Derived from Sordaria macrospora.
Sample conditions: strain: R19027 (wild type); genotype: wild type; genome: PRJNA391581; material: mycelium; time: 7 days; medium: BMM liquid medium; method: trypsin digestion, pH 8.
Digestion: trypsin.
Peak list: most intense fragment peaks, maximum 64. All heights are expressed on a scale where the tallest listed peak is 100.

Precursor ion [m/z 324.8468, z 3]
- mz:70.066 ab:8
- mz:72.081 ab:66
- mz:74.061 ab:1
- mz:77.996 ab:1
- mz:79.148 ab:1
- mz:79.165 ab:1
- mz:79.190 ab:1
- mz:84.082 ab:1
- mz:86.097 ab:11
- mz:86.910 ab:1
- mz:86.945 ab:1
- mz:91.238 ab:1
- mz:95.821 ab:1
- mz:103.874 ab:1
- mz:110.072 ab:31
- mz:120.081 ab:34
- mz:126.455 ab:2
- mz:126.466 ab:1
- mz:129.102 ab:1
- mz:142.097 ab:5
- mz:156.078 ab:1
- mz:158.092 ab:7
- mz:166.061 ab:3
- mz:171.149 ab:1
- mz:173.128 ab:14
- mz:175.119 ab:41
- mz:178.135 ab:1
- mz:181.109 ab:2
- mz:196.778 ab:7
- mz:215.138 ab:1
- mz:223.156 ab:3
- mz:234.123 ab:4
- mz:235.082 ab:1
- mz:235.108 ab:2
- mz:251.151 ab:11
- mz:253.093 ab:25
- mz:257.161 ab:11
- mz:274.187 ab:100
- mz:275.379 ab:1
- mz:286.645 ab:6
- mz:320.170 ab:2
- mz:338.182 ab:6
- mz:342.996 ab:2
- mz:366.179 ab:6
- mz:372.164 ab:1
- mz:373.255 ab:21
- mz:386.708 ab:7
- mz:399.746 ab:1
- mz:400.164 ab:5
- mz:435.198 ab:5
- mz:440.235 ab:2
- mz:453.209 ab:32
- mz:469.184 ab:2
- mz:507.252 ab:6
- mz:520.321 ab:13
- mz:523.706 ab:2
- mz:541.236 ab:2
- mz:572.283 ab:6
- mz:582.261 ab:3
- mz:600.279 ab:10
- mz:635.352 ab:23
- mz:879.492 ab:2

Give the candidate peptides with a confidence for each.
1. SLHDFVVR: 99%

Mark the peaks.
ion	m/z
imm V	72.081
imm L/I	86.097
imm H	110.072
imm F	120.081
y1-NH3	158.092
a2	173.128
y1	175.119
LH-CO internal	223.156
LH internal	251.151
HD internal	253.093
y2-NH3	257.161
y2	274.187
b3-H2O	320.170
b3	338.182
LHD internal	366.179
y3	373.255
y6++	386.708
HDF internal	400.164
b4-H2O	435.198
b4	453.209
y4	520.321
a5	572.283
b5-H2O	582.261
b5	600.279
y5	635.352

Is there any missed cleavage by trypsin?
No.

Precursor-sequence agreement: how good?
Calculated m/z 324.8469 implies an error of -0.3 ppm.

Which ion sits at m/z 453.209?
The annotation at m/z 453.209 is b4, which stands for the first 4 residues (SLHD), charge 1+.

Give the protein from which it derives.
Grh/CP2 DB domain-containing protein (SMACR_06421, A0A8S8ZEQ4), residues 703 to 710.